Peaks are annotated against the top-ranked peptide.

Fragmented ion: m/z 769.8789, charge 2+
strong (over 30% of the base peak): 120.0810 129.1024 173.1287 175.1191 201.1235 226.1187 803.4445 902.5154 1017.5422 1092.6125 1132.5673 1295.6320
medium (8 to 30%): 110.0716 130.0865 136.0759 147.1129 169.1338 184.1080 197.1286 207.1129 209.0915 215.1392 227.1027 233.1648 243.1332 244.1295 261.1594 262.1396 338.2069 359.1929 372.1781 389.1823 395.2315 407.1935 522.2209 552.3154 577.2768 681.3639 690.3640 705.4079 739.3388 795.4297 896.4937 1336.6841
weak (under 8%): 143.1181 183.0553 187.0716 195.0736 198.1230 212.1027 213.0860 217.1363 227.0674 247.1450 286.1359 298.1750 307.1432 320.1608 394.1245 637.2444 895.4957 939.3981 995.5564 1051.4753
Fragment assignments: [(175.1191, "y1 +R"), (577.2768, "y4 +C[+57.0215]LE"), (690.3640, "y5 +L"), (803.4445, "y6 +I"), (902.5154, "y7 +V"), (1017.5422, "y8 +D"), (1132.5673, "y9 +D"), (1295.6320, "y10 +Y"), (244.1295, "b2 +DK"), (407.1935, "b3 +Y"), (522.2209, "b4 +D"), (637.2444, "b5 +D"), (226.1187, "b2-H2O"), (227.1027, "b2-NH3"), (389.1823, "b3-H2O"), (394.1245, "int(YDD)"), (136.0759, "immonium Y")]
Assignment: DKYDDVILC[+57.0215]LER (near certain, 99%)
Elemental formula: C66H107N17O23S
Theoretical neutral mass: 1537.7446 Da
Backbone bonds with an ion: 8 of 11
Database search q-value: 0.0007
Protein match: Ubiquitin carboxyl-terminal hydrolase 35 isoform X1 (LOC118267299, A0A9R0D1S9)
Residues: 311-322
Taxon: Spodoptera frugiperda
Observed mass: 1537.743 Da

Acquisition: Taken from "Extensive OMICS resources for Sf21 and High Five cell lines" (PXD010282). Species listed for the study: Spodoptera frugiperda and Trichoplusia ni. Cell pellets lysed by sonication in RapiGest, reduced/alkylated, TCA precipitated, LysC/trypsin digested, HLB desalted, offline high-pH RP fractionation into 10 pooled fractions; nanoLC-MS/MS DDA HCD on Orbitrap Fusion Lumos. Sample conditions: strain: Sf21; material: cells; extract: tryptic peptides, high pH reversed-phase prefractionated; method: MaxQuant Andromeda peak list, HCD FTMS. Proteins were digested with trypsin. Processing: isotope clusters collapsed and converted to charge 1; other peaks left as measured.